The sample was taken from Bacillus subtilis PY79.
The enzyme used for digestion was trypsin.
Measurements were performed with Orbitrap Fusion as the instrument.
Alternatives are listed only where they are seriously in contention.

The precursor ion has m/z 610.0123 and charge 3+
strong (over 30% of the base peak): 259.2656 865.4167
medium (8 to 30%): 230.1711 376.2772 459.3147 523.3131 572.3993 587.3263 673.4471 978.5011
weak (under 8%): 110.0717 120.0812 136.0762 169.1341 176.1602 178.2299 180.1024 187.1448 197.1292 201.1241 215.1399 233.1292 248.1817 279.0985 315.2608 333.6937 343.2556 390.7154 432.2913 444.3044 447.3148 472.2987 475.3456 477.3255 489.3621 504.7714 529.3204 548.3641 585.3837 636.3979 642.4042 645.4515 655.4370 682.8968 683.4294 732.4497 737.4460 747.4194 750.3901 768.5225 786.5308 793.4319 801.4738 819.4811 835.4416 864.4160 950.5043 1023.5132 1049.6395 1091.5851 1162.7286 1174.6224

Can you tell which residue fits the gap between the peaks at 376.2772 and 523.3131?
The two peaks differ by 147.0359; this matches methionine (M) with oxidation, residue mass 147.0354.

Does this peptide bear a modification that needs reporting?
Yes, the peptide bears a TMT 6/10/11-plex tag on the N-terminus, oxidation on M10 and a TMT 6/10/11-plex tag on K11.

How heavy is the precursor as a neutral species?
By the relation M = (m/z − 1.00728) × 3, M is 1827.015 Da.

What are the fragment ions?
376.2772 is y1 +K[+229.1629] | 523.3131 is y2 +M[+15.9949] | 636.3979 is y3 +L | 737.4460 is y4 +T | 343.2556 is b1 +[+229.1629]-L | 472.2987 is b2 +E | 587.3263 is b3 +D | 750.3901 is b4 +Y | 865.4167 is b5 +D | 978.5011 is b6 +I | 1091.5851 is b7 +L | 459.3147 is y2-CH4SO | 572.3993 is y3-CH4SO | 673.4471 is y4-CH4SO | 786.5308 is y5-CH4SO | 1174.6224 is b8-H2O | 315.2608 is a1 | 444.3044 is a2 | 950.5043 is a6 | 187.1448 is LT-CO internal | 197.1292 is LT-H2O internal | 215.1399 is LT internal | 279.0985 is DY internal | 136.0762 is immonium Y | 230.1711 is tag ion

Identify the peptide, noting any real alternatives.
#1 [+229.1629]-LEDYDILTLM[+15.9949]K[+229.1629]	99%

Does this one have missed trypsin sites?
No.

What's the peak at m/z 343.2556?
The ion observed at m/z 343.2556 is b1. It represents the first residue (L), charge 1+.